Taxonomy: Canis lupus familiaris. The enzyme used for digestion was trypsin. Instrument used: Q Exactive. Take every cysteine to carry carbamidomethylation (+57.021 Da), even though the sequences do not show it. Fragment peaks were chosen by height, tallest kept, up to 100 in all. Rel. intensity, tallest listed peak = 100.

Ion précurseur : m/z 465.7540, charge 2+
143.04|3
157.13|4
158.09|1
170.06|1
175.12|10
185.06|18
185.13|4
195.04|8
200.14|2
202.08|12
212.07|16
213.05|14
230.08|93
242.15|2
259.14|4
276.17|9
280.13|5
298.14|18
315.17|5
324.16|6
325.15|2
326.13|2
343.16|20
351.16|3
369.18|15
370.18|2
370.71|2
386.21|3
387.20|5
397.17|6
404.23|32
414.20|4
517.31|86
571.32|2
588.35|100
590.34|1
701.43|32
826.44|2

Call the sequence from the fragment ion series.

The precursor at m/z 465.7540 with charge 2+ has a neutral mass of 929.493 Da.

Stepping through the y ions from the C-terminus, beginning from water plus a proton (19.018):
y1 175.12: +156.10 = R
y2 276.17: +101.05 = T
y3 404.23: +128.06 = Q
y4 517.31: +113.08 = L/I
y5 588.35: +71.04 = A
y6 701.43: +113.08 = L/I
Intact peptide (MH+) less the final y ion: 229.07 = a gap (could be D + N, in either order)

b ions: N-terminus first, starting mass one proton (1.007):
b2 230.08: +229.07 = a gap (could be D + N, in either order)
b3 343.16: +113.08 = L/I
b4 414.20: +71.04 = A

From these steps alone: [229.07]LALQTR. L is written for L/I.

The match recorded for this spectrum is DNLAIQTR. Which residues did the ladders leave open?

DN accounts for the 229.07 gap (calc. 229.070).
Calculated mass 929.493 Da; observed 929.493 Da.

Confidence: almost certain, 99%
What each peak is: 175.12 y1; 276.17 y2; 404.23 y3; 517.31 y4; 588.35 y5; 701.43 y6; 230.08 b2; 343.16 b3; 414.20 b4; 158.09 y1-NH3; 259.14 y2-NH3; 386.21 y3-H2O; 387.20 y3-NH3; 571.32 y5-NH3; 212.07 b2-H2O; 213.05 b2-NH3; 325.15 b3-H2O; 326.13 b3-NH3; 397.17 b4-NH3; 202.08 a2; 315.17 a3; 157.13 int. LA-CO; 185.13 int. LA; 242.15 int. IQ